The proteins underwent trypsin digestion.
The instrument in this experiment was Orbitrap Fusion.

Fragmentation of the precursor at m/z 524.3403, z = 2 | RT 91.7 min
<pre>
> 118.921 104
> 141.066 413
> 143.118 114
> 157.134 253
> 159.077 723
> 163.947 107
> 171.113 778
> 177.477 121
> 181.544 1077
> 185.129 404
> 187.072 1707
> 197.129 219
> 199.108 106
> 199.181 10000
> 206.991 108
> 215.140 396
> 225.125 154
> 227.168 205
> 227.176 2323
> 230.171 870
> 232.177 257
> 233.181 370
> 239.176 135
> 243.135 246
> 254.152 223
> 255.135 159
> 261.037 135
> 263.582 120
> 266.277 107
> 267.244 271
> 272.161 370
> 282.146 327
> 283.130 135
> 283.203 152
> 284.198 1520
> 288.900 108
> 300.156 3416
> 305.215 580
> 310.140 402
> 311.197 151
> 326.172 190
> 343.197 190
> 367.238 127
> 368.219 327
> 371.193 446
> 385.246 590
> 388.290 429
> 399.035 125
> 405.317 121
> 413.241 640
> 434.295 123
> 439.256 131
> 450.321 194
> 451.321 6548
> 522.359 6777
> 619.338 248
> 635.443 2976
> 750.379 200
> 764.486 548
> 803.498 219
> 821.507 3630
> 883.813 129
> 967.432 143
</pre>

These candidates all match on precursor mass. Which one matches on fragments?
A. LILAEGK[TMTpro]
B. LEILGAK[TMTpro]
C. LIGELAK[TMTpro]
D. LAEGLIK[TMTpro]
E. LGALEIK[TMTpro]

C. Matches among the b and y ions: 3 for A, 3 for B, 8 for C, 3 for D and 2 for E.

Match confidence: 0.95
Peak assignments: IG-CO internal (143.118), LA-CO internal (157.134), GE-CO internal (159.077), IG internal (171.113), LA internal (185.129), GE internal (187.072), a2 (199.181), EL-CO internal (215.140), EL-H2O internal (225.125), b2 (227.176), EL internal (243.135), IGE-H2O internal (282.146), b3 (284.198), IGE internal (300.156), tag ion (305.215), GELA internal (371.193), a4 (385.246), b4 (413.241), y1-NH3 (434.295), y1 (451.321), y2 (522.359), y3 (635.443), y4 (764.486), y5-H2O (803.498), y5 (821.507)